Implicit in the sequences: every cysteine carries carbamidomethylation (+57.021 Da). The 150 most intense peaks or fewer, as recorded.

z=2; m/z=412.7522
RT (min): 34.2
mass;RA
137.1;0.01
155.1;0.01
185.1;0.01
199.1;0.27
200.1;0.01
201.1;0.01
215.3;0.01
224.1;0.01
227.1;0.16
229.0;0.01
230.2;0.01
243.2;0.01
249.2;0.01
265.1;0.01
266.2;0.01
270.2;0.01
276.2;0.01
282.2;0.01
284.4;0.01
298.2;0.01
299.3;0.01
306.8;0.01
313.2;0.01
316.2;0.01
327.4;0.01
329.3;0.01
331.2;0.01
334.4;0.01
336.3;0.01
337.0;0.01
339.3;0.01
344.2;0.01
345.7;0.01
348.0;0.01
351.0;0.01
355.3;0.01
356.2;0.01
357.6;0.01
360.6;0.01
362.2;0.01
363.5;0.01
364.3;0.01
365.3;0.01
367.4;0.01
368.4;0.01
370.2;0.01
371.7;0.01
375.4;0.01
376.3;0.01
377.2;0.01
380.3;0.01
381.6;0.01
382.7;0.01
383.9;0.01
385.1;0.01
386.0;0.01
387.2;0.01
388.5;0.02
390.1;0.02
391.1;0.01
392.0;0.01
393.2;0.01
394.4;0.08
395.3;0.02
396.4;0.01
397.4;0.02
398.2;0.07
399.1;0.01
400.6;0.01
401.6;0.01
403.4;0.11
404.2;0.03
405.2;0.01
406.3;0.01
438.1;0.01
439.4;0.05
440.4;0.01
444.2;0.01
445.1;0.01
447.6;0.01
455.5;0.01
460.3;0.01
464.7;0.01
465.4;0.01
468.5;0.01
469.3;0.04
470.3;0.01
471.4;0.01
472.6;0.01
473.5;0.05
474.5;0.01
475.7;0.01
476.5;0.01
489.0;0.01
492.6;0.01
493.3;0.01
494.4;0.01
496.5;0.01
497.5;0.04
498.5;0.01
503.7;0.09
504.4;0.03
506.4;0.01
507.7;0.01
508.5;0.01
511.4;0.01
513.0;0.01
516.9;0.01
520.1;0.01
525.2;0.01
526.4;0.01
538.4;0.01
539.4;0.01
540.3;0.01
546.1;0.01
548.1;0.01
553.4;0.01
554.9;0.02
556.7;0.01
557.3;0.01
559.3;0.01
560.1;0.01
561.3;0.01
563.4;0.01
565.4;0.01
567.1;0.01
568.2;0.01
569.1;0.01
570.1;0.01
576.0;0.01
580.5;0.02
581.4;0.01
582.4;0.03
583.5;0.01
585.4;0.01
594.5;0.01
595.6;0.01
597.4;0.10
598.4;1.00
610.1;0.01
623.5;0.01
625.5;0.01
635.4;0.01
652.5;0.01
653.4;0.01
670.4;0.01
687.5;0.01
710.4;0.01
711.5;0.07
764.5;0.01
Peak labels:
m/z 598.4: y5
m/z 711.5: y6 +I
m/z 227.1: b2 +LI
m/z 199.1: a2
m/z 403.4: prec-H2O++
Top candidate: LIELSNK[Label:13C(6)15N(2)]
ID confidence: 99%
Theoretical neutral mass: 823.4895 Da
Precursor mass error: +0.5 ppm
Bonds covered: 2 of 6
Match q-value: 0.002
Neutral mass: 823.490 Da
Residues the ladder does not order: E3-K7

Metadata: Organism of origin: Staphylococcus aureus subsp. aureus str. Newman. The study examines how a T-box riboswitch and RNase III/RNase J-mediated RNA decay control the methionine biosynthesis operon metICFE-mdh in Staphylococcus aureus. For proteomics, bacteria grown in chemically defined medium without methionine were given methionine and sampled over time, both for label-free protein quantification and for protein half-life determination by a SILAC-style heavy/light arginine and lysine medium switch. Digestion of the proteins employed trypsin. Fragmentation mode: CID. The fragment scans are low resolution (about ±0.5 m/z).